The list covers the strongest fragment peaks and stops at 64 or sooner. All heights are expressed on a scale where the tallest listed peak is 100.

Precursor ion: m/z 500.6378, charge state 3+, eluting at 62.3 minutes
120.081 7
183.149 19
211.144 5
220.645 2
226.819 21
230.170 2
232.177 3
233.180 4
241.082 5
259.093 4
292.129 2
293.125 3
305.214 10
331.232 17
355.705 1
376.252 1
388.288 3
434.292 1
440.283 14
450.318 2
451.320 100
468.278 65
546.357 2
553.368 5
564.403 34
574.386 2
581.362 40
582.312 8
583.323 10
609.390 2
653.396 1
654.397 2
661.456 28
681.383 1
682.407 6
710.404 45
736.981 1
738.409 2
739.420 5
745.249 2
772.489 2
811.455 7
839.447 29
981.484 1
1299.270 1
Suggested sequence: (tmtpro)-YIEEPIK(tmtpro)
Confidence: high
Formula: C58[13C]14H116N10[15N]4O19
Calculated mass: 1498.8892 Da
Explained intensity: 83%
Measured neutral mass: 1498.892 Da
Assigned peaks: 183.149: internal-PI-CO; 211.144: internal-PI; 241.082: internal-EE-H2O; 259.093: internal-EE; 305.214: intact tag; 331.232: y3++; 434.292: y1-NH3; 440.283: a1; 451.320: y1; 468.278: b1; 553.368: a2; 564.403: y2; 581.362: b2; 661.456: y3; 682.407: a3; 710.404: b3; 772.489: y4-H2O; 811.455: a4; 839.447: b4

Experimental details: Proteins were subjected to digestion with trypsin. Note that the instrument was Orbitrap Fusion Lumos.